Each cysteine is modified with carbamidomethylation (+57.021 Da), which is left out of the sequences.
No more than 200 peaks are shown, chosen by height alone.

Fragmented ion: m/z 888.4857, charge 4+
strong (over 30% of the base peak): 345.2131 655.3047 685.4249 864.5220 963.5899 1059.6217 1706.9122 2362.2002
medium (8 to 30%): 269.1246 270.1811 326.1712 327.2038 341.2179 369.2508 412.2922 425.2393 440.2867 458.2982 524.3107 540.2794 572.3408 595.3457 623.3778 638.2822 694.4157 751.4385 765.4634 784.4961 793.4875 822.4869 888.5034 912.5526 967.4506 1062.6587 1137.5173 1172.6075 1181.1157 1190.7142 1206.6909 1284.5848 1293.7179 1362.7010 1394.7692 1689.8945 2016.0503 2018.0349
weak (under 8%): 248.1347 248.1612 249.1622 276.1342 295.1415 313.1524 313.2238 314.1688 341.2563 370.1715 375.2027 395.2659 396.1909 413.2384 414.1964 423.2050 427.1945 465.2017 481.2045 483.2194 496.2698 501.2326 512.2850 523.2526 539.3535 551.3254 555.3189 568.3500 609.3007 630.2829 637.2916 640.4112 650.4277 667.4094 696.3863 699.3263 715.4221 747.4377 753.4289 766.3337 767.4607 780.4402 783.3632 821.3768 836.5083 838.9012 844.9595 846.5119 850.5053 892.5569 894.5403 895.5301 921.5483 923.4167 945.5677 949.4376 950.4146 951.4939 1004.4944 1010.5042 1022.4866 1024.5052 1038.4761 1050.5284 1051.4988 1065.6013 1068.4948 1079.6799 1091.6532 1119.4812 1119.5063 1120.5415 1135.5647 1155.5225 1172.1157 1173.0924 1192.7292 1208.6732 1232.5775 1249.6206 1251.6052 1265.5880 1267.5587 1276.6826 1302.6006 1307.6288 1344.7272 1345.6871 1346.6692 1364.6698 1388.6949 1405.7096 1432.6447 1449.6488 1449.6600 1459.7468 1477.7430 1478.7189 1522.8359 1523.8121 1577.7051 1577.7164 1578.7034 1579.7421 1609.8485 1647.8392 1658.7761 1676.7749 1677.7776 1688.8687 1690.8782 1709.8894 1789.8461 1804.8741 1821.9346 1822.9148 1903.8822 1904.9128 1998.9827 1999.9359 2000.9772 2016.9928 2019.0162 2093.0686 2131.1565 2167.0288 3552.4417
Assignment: VGLVAPIDVVVQPGNTGLDPSQTSFFQVLNIPTK - very high, 99%
Calculated monoisotopic mass: 3549.9083 Da
Share of listed intensity explained: 62%
Bond coverage: 23 of 33
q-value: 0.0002
Observed mass: 3549.914 Da
Order taken from the database: V1-L3, P6-I7, D8-V9, P13-L18, T33-K34
Fragment annotation:
345.2131	y3+
963.5899	b10+
1706.9122	y15+
864.5220	b9+
1059.6217	y9+
685.4249	y6+
784.4961	y7+
912.5526	y8+
341.2179	internal QVL
270.1811	b3+
440.2867	b5+
1190.7142	b12+
572.3408	y5+
1394.7692	y12+
1293.7179	y11+
524.3107	internal PIDVV
1062.6587	b11+
1206.6909	y10+
1181.1157	y22++
623.3778	internal PIDVVV
425.2393	internal PIDV
458.2982	y4+
327.2038	y3-H2O+
412.2922	a5+
540.2794	internal PGNTGL
1689.8945	y15-NH3+
369.2508	b4+
1172.6075	y22-NH3++
326.1712	internal PID
269.1246	internal PGN
276.1342	internal FQ
370.1715	internal PGNT
341.2563	a4+
1821.9346	y16+
295.1415	internal PSQ-H2O
248.1612	y2+
313.1524	internal PSQ
894.5403	y8-H2O+
895.5301	y8-NH3+
650.4277	b7+
846.5119	b9-H2O+
414.1964	internal PSQT
314.1688	internal DVV
1172.1157	y22-H2O++
844.9595	y15-H2O++
501.2326	internal PSQTS
375.2027	internal FQV
413.2384	internal DVVV
1609.8485	y14+
555.3189	y5-NH3+
667.4094	y6-H2O+
423.2050	internal FFQ
1522.8359	y13+
747.4377	b8-H2O+
427.1945	internal PGNTG
767.4607	y7-NH3+
1276.6826	y11-NH3+
249.1622	y2+ 13C

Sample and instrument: Species of origin: Arabidopsis thaliana. enzyme=trypsin. The mass spectrometer was Q Exactive HF. These are deconvoluted peaks, so an ion of higher charge, the precursor included, can appear at its 1+ m/z.